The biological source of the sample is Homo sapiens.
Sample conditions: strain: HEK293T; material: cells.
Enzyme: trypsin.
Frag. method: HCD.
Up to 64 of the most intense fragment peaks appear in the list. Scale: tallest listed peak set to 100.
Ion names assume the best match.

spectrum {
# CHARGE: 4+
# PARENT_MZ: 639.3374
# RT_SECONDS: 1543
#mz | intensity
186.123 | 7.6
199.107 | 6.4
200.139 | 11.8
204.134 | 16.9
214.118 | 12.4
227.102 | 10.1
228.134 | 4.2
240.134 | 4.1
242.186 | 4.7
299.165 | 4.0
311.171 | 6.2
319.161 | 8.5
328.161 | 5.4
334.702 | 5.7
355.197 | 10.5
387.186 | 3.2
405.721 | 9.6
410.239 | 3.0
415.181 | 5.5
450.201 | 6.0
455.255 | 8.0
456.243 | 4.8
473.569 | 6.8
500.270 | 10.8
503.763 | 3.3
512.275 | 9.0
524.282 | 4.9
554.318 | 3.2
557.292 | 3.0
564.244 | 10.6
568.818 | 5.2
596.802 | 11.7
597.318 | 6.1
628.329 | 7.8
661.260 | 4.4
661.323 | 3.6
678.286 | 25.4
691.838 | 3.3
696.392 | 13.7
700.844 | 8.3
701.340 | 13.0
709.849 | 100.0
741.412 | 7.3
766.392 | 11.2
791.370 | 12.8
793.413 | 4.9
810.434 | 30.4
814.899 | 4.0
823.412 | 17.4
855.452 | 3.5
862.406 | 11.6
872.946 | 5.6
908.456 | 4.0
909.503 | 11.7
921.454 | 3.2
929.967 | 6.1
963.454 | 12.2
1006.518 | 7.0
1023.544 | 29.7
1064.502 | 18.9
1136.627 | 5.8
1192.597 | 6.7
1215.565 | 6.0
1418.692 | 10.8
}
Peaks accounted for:
204.134: y2 +GK
319.161: y3 +D
450.201: y4 +M
564.244: y5 +N
678.286: y6 +N
791.370: y7 +L
862.406: y8 +A
963.454: y9 +T
1064.502: y10 +T
1192.597: y11 +K
596.802: y11(2+)
661.323: y12(2+) +E
1418.692: y13 +P
709.849: y13(2+)
473.569: y13(3+)
766.392: y14(2+) +I
823.412: y15(2+) +N
872.946: y16(2+) +V
929.967: y17(2+) +N
242.186: b2 +IK
500.270: b4 +EE
597.318: b5 +P
299.165: b5(2+)
696.392: b6 +V
810.434: b7 +N
405.721: b7(2+)
909.503: b8 +V
455.255: b8(2+)
1023.544: b9 +N
512.275: b9(2+)
1136.627: b10 +I
568.818: b10(2+)
186.123: y2-H2O
661.260: y6-NH3
387.186: y7-H2O(2+)
700.844: y13-H2O(2+)
701.340: y13-NH3(2+)
814.899: y15-NH3(2+)
921.454: y17-NH3(2+)
793.413: b7-NH3
1006.518: b9-NH3
503.763: b9-NH3(2+)
199.107: internal EP-CO
200.139: internal NI-CO
214.118: internal VN
227.102: internal EP
228.134: internal NI
311.171: internal PVN
328.161: internal NVN
355.197: internal PEK
410.239: internal PVNV
456.243: internal PEKT
524.282: internal PVNVN
557.292: internal PEKTT
628.329: internal PEKTTA
Possible peptides:
1) IKEEPVNVNIPEKTTALNNMDGK: 0.99
Formula: C109H184N30O38S
Error: +3.8 ppm
Explained intensity: 93%
Source protein: Lysine-specific demethylase RSBN1L (RSBN1L, Q6PCB5)
Residues: 762-784
Stretches of unproven order: I1-K2, G22-K23